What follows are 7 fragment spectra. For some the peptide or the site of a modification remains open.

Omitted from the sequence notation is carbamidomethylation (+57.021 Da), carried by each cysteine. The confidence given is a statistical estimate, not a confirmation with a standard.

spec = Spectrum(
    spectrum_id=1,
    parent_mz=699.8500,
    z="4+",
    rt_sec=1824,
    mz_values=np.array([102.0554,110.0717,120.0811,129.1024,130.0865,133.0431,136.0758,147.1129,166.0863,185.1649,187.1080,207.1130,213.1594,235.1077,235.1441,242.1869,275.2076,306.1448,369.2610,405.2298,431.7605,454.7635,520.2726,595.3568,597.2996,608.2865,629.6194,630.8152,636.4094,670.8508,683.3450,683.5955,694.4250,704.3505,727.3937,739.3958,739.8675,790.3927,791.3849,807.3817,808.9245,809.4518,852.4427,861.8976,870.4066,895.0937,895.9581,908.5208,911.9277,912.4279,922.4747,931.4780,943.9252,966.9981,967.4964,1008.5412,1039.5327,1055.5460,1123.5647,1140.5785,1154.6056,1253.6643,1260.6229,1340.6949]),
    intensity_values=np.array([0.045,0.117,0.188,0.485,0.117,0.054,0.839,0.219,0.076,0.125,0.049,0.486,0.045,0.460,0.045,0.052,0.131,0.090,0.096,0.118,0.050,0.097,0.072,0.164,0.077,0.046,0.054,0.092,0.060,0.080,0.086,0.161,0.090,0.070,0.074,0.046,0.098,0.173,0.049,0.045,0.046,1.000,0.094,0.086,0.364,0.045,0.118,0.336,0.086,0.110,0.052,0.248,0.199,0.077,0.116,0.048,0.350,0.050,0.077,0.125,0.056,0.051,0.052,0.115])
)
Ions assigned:
ion	m/z
y1	147.11
y8	1039.53
y8(2+)	520.27
y9	1140.58
y10	1253.66
y11	1340.69
y11(2+)	670.85
y12(2+)	727.39
y13(2+)	808.92
y14(2+)	852.44
y15(2+)	895.96
y16(2+)	931.48
y17(2+)	967.00
y1-H2O	129.10
y1-NH3	130.09
y16-H2O(2+)	922.47
b2-H2O(2+)	120.08
b6-H2O	683.35
int. YAA	306.14
Imm-E	102.06
Imm-H	110.07
Imm-Y	136.08
y17(2+)+i	967.50
Potential peptides:
1. KQSNN[+0.9840]KYAASSYLSLTPEQWKSHK | 25%
2. KQSNNKYAASSYLSLTPEQWKSHK as its M+1 isotope | 25%
3. KQSN[+0.9840]NKYAASSYLSLTPEQWKSHK | 20%
4. KQ[+0.9840]SNNKYAASSYLSLTPEQWKSHK | 20%

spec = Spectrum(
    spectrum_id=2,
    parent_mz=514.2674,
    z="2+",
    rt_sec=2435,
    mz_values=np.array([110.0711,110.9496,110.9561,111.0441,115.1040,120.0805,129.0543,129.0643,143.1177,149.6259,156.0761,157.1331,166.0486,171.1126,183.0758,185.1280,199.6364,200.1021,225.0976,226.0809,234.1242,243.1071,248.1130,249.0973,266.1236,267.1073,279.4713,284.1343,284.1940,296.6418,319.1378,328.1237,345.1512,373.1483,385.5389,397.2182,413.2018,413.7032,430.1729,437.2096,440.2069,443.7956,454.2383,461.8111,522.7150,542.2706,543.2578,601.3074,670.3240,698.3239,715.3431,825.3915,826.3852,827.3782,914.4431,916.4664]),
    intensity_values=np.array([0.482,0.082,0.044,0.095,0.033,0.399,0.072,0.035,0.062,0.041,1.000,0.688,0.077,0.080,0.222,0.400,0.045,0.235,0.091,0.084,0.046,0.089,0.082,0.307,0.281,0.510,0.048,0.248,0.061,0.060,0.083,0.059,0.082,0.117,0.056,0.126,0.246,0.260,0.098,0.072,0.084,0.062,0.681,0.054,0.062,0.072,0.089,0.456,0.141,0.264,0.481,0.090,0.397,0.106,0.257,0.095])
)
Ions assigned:
ion	m/z
y1	156.08
y2	284.13
y3	397.22
y4	454.24
y5	601.31
y6	715.34
y8	914.44
b2	185.13
y2-H2O	266.12
y2-NH3	267.11
y4-NH3	437.21
y6-NH3	698.32
y7-NH3	826.39
a2	157.13
int. GL-CO	143.12
int. GL	171.11
int. AQ	200.10
int. QN	243.11
int. NFG	319.14
Imm-H	110.07
Imm-F	120.08
Potential peptides:
1. IAQNFGLQH | 99%
Mass error: -4.3 ppm
Matched intensity: 69%

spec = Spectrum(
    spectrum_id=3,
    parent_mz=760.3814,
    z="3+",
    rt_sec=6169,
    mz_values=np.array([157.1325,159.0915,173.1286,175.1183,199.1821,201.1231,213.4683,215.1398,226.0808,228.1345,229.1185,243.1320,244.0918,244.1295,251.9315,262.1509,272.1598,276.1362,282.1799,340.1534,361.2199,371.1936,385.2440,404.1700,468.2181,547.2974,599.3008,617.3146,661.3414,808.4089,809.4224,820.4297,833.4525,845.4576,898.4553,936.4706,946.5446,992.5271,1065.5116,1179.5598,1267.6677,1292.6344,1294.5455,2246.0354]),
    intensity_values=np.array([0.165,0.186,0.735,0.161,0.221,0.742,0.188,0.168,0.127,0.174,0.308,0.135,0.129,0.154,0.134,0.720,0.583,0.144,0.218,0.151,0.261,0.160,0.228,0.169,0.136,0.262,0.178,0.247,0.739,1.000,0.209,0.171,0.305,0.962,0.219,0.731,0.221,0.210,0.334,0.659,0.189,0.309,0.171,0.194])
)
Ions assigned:
ion	m/z
y1	175.12
y2	262.15
y3	361.22
y4	547.30
y5	661.34
y6	808.41
y7	936.47
y8	1065.51
y9	1179.56
y10	1292.63
b2	229.12
b6	617.31
b6-H2O	599.30
a2	201.12
int. LE-CO	215.14
int. NE-H2O	226.08
int. LN	228.13
int. LE	243.13
int. NE	244.09
int. QF	276.14
int. LEQ	371.19
Imm-W	159.09
Potential peptides:
1. LN[+0.9840]TSSLLEQLNEQFNWVSR | 99%
Mass error: -0.3 ppm
Matched intensity: 57%

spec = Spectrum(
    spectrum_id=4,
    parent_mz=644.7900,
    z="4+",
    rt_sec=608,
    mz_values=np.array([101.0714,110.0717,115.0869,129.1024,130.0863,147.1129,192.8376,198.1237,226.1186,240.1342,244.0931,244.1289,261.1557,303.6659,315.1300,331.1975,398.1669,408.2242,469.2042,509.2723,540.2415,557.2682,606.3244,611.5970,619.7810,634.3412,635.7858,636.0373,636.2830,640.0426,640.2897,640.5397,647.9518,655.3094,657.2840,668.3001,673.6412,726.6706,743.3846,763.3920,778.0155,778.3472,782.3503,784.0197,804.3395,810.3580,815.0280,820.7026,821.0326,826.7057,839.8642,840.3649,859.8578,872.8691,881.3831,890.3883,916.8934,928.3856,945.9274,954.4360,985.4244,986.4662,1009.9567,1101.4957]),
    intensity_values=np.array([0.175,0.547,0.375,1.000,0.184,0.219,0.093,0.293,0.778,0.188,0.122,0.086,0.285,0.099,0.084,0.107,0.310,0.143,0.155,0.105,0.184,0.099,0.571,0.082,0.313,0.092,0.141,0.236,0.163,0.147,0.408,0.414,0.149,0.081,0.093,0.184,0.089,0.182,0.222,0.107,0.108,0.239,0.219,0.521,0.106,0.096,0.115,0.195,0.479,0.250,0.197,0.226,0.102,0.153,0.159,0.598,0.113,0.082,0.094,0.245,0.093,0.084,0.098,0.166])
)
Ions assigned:
ion	m/z
y1	147.11
y2	261.16
y3	408.22
y4	509.27
y5	606.32
y5(2+)	303.67
y6	743.38
y8	986.47
y9	1101.50
y10(2+)	619.78
y13(2+)	782.35
y14(2+)	839.86
y15(2+)	890.39
y16(2+)	954.44
y19(3+)	726.67
y21(3+)	784.02
y22(3+)	826.71
b2	226.12
b4	398.17
b5	469.20
b6	540.24
b7	668.30
b11(2+)	557.27
b17(2+)	916.89
b17(3+)	611.60
b18(2+)	985.42
b18(3+)	657.28
b22(3+)	810.36
y1-H2O	129.10
y1-NH3	130.09
y2-NH3	244.13
y15-H2O(2+)	881.38
y16-NH3(2+)	945.93
y17-NH3(2+)	1009.96
a2	198.12
p-H2O(4+)	640.04
p-NH3(4+)	640.29
int. DQ	244.09
int. GDAA	315.13
Imm-Q	101.07
Imm-H	110.07
p-NH3(4+)+i	640.54
y14(2+)+i	840.36
Potential peptides:
1. PQGDAAQKTDTSHHDQDHPTFNK as its M+1 isotope | 90%
Matched intensity: 76%

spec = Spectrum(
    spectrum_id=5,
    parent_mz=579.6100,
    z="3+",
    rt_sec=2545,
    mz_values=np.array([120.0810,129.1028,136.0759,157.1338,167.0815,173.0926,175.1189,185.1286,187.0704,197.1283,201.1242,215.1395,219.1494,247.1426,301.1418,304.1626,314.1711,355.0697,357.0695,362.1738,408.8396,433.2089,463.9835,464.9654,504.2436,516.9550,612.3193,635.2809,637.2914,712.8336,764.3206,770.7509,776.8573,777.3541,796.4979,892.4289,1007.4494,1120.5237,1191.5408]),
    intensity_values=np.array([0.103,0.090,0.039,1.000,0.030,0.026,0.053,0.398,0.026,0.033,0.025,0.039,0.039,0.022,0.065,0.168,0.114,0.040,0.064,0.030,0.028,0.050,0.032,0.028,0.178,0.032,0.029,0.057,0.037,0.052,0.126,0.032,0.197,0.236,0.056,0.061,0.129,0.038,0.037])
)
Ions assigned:
ion	m/z
y1	175.12
y2	304.16
y3	433.21
y4	504.24
y5	635.28
y6	764.32
y7	892.43
y8	1007.45
y9	1120.52
y13(2+)	776.86
b2	185.13
b3	314.17
a2	157.13
int. AT	173.09
int. TL-H2O	197.13
int. TL	215.14
y13(2+)+i	777.35
Potential peptides:
1. AIEMATLDKEMAEER | 99%
Mass error: -2.2 ppm
Matched intensity: 76%

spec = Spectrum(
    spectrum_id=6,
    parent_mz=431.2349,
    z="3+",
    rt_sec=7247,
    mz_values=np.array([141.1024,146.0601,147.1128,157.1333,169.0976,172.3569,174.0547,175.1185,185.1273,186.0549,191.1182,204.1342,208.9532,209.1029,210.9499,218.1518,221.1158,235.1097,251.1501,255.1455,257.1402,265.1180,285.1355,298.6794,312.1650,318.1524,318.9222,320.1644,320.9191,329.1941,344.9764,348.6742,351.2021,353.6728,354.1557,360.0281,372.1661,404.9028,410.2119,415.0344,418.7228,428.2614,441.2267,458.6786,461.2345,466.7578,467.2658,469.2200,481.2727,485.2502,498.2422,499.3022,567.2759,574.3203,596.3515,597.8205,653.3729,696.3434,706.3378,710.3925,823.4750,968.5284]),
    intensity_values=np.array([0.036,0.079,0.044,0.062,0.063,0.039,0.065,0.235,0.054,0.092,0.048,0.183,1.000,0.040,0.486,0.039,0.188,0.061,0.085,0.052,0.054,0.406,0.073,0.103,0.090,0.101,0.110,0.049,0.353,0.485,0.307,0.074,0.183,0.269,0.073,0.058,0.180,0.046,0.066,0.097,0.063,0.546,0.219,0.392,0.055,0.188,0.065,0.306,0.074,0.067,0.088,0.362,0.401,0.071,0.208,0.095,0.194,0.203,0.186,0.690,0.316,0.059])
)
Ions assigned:
ion	m/z
y1	175.12
y3	329.19
y4	428.26
y5	499.30
y6	596.35
y6(2+)	298.68
y7	653.37
y8	710.39
y9	823.48
y12(2+)	597.82
b4	469.22
b4(2+)	235.11
b6(2+)	320.16
b7	696.34
b7(2+)	348.67
y2-NH3	255.15
y3-NH3	312.17
a4	441.23
int. SFH-H2O	354.16
int. SFH	372.17
int. SFHL	485.25
Potential peptides:
1. PSFHLGGPAVGPR | 99%
Mass error: -0.3 ppm
Matched intensity: 42%

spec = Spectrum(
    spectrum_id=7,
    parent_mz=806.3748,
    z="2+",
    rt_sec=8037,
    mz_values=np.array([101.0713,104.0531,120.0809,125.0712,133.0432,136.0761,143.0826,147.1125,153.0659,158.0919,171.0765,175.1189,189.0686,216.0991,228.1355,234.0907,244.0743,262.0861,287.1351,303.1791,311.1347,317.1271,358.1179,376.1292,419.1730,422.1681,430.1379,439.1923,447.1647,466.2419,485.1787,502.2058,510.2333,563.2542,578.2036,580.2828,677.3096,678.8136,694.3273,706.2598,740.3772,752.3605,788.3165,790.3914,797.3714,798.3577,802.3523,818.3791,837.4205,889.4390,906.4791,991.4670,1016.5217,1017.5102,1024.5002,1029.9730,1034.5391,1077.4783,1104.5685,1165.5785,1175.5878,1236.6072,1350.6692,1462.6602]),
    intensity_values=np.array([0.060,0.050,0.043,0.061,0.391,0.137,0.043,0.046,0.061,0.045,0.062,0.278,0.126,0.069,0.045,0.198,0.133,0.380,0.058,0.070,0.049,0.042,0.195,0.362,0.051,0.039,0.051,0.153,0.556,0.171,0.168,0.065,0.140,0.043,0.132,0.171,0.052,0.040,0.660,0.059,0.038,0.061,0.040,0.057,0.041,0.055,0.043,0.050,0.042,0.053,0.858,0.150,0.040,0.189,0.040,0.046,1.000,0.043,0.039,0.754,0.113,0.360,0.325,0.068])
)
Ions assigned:
ion	m/z
y1	175.12
y2	303.18
y3	466.24
y4	580.28
y5	694.33
y7	906.48
y8	1034.54
y9	1165.58
y10	1236.61
y11	1350.67
b2	262.09
b3	376.13
b4	447.16
b5	578.20
b6	706.26
y1-NH3	158.09
y4-NH3	563.25
y6-NH3	790.39
y8-NH3	1017.51
b2-H2O	244.07
b3-H2O	358.12
b4-NH3	430.14
b7-NH3	788.32
a1	133.04
a2	234.09
a4	419.17
p-H2O(2+)	797.37
int. TN	216.10
int. QV	228.14
int. TNA	287.14
int. NAM	317.13
Imm-Q	101.07
Imm-M	104.05
Imm-Y	136.08
Potential peptides:
1. CTNAMQVINNYQR | 99%
Mass error: +3.5 ppm
Matched intensity: 80%

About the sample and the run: The sample was taken from Homo sapiens. Fragmentation = HCD.